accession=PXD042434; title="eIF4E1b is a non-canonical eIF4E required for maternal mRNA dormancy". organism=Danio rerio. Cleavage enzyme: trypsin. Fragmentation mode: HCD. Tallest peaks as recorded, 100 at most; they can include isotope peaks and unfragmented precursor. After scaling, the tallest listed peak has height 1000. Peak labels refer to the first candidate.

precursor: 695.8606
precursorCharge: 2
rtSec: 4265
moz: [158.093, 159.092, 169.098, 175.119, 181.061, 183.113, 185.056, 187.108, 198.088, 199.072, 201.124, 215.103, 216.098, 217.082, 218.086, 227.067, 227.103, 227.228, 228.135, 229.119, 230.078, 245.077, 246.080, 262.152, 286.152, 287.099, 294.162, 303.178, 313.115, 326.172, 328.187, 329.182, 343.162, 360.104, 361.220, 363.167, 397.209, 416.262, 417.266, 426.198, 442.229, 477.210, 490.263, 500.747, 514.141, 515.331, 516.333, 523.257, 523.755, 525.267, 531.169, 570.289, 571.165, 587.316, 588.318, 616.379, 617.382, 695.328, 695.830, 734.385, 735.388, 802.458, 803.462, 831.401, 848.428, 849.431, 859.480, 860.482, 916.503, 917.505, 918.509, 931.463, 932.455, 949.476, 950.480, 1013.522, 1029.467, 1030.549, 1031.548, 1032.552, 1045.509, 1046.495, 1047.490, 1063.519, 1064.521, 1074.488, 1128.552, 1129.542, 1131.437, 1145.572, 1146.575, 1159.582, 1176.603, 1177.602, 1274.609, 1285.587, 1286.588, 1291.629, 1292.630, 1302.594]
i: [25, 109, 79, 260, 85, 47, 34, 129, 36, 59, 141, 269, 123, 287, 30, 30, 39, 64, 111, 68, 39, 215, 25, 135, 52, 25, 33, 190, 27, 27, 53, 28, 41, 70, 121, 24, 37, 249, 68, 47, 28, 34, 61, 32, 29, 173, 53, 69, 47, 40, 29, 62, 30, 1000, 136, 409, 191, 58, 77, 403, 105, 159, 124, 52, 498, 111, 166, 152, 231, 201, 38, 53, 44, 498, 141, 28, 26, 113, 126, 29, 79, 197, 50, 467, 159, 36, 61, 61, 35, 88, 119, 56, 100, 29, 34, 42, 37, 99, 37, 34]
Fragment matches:
- 158.093: y1-NH3
- 175.119: y1
- 187.108: a2
- 198.088: int. NT-H2O
- 201.124: int. DL-CO
- 215.103: b2
- 216.098: int. NT
- 227.103: int. PE
- 228.135: int. LN
- 229.119: int. DL
- 262.152: y2
- 326.172: int. PEV
- 328.187: b3
- 329.182: int. LNT
- 343.162: int. DLN
- 361.220: y3
- 363.167: int. TNF
- 442.229: b4
- 477.210: int. NTNF
- 490.263: y4
- 523.257: y9-H2O++
- 523.755: y9-H2O++ M+1
- 525.267: b5-H2O
- 570.289: y5-NH3
- 587.316: y5
- 588.318: y5 M+1
- 734.385: y6
- 735.388: y6 M+1
- 831.401: y7-NH3
- 848.428: y7
- 849.431: y7 M+1
- 931.463: y8-H2O
- 932.455: y8-NH3
- 949.476: y8
- 950.480: y8 M+1
- 1045.509: y9-H2O
- 1046.495: y9-NH3
- 1047.490: y9-NH3 M+1
- 1063.519: y9
- 1064.521: y9 M+1
- 1159.582: y10-NH3
- 1176.603: y10
- 1177.602: y10 M+1
- 1274.609: y11-NH3
- 1291.629: y11
- 1292.630: y11 M+1
ID: VDLNTNFPEVSR (0.90)
Molecular formula: C60H95N17O21
Calculated monoisotopic mass: 1389.6888 Da
Cleavages seen: 11 of 11
Taxon: Danio rerio
Precursor neutral mass: 1389.707 Da
Stretches of unproven order: none